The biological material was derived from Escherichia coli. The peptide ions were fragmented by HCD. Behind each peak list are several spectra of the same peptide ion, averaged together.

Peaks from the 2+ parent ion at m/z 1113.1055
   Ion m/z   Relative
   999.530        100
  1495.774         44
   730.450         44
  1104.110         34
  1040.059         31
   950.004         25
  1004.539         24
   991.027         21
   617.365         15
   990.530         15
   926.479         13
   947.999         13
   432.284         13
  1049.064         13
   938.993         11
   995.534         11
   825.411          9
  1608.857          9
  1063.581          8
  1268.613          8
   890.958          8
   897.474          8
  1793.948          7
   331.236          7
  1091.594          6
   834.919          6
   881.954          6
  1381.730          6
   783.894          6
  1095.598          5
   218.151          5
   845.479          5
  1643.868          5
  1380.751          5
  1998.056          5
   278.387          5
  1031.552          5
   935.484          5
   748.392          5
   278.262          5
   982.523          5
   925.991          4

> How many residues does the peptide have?
21 residues in total.

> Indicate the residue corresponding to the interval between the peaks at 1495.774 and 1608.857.
The gap amounts to 113.083; the matching residue is leucine or isoleucine (L/I) at residue mass 113.084.

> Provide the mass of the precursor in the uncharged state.
2224.196 Da, i.e. (m/z − 1.00728) × 2.

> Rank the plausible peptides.
VKPGSLGHRETFADIGQTLAK (confidence 0.99)

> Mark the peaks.
  999.530 y_19^2
  1495.774 b_14
  730.450 y_7
  1104.110 precursor-H2O^2
  1040.059 b_20^2
  1004.539 b_19^2
  991.027 y_19-H2O^2 iso1
  617.365 y_6
  990.530 y_19-H2O^2
  947.999 b_18^2
  432.284 y_4
  938.993 b_18-H2O^2
  995.534 b_19-H2O^2
  1608.857 b_15
  1063.581 y_10
  897.474 b_17^2
  1793.948 b_17
  331.236 y_3
  218.151 y_2
  845.479 y_8
  1643.868 y_15
  1380.751 b_13
  1998.056 y_19
  1031.552 b_20-NH3^2
  748.392 b_14^2

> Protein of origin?
Phosphopentomutase (deoB, P0A6K6), residues 373 to 393.

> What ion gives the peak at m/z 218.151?
Identity of m/z 218.151: y_2 - the last 2 residues (AK), charge 1+.